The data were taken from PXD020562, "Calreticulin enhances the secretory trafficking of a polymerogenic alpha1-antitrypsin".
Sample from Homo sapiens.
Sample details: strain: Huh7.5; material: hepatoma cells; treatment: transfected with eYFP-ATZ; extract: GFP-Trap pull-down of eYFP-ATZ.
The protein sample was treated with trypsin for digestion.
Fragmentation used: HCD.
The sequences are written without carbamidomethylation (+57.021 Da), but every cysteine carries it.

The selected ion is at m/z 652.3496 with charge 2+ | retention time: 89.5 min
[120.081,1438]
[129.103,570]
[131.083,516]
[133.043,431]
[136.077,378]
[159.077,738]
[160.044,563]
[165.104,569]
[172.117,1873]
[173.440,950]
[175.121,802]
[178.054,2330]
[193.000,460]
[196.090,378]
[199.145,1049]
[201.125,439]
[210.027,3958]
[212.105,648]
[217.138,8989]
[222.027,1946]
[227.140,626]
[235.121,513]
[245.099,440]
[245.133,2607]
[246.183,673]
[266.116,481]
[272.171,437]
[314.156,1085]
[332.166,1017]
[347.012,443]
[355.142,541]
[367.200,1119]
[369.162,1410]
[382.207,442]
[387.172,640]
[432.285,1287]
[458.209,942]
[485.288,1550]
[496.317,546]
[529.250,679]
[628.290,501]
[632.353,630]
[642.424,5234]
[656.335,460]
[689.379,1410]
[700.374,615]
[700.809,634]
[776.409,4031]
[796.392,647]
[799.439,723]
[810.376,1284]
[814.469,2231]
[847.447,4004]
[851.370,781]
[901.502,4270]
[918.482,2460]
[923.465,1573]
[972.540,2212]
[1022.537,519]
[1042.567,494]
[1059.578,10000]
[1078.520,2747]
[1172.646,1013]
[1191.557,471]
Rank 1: MLSASGDPISVVK
Confidence: firm, 99%
Competing matches: none found
Theoretical neutral mass: 1302.6853 Da | Explained intensity: 47% | Bond coverage: 8 of 12 | Protein's organism: Homo sapiens | Measured neutral mass: 1302.685 Da | Residues the ladder does not order: G6-D7, P8-I9, S10-V11, V12-K13
Labelled peaks: 129.103 (y1-H2O) | 131.083 (internal SA-CO) | 159.077 (internal SA) | 199.145 (internal VV) | 201.125 (internal LS) | 217.138 (a2) | 245.133 (b2) | 246.183 (y2) | 314.156 (b3-H2O) | 332.166 (b3) | 432.285 (y4) | 496.317 (internal PISVV) | 529.250 (b6-H2O) | 642.424 (y6) | 814.469 (y8) | 901.502 (y9) | 972.540 (y10) | 1059.578 (y11) | 1172.646 (y12)